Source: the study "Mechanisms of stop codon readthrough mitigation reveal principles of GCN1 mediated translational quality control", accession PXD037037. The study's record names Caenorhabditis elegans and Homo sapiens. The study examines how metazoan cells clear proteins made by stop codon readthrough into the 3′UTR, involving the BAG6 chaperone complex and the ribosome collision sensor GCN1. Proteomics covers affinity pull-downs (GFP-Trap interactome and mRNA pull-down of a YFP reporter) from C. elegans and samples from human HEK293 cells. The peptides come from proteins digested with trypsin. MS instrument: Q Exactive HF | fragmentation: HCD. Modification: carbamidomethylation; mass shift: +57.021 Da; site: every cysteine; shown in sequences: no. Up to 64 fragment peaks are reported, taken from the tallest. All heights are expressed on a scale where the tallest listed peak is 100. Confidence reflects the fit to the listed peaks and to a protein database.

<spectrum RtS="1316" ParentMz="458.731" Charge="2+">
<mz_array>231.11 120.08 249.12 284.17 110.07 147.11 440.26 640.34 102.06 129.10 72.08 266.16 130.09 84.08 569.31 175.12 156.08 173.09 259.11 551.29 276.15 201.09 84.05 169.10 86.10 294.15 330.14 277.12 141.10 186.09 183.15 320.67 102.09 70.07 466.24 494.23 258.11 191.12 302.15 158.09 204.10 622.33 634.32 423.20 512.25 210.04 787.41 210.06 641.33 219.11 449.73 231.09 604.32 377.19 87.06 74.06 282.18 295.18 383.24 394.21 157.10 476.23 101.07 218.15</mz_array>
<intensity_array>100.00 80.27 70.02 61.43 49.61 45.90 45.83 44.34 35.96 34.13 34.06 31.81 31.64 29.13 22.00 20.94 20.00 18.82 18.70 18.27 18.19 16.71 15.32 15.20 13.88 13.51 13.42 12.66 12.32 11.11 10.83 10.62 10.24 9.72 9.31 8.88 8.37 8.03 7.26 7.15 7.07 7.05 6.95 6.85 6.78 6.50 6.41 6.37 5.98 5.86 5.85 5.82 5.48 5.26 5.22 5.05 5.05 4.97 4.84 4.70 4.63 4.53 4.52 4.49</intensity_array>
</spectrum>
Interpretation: EFAEGVHK
Estimated confidence: 0.99
Elemental formula: C41H61N11O13; Monoisotopic mass: 915.4450 Da; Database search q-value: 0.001; Species: Caenorhabditis elegans; Residues the ladder does not order: none
Peak identities: 72.08 imm V, 84.05 imm E-H2O, 84.08 imm K-NH3, 102.06 a1, 110.07 imm H, 120.08 imm F, 129.10 y1-H2O, 130.09 y1-NH3, 147.11 y1, 157.10 int(GV), 173.09 int(AE-CO), 191.12 int(FA-CO), 201.09 int(AE), 219.11 int(FA), 249.12 a2, 258.11 int(AEG), 259.11 b2-H2O, 266.16 y2-H2O, 276.15 y5-H2O++, 277.12 b2, 284.17 y2, 294.15 int(GVH), 320.67 y6++, 330.14 b3-H2O, 383.24 y3, 394.21 y7++, 423.20 int(EGVH), 440.26 y4, 449.73 parent-H2O++, 551.29 y5-H2O, 569.31 y5, 622.33 y6-H2O, 640.34 y6, 787.41 y7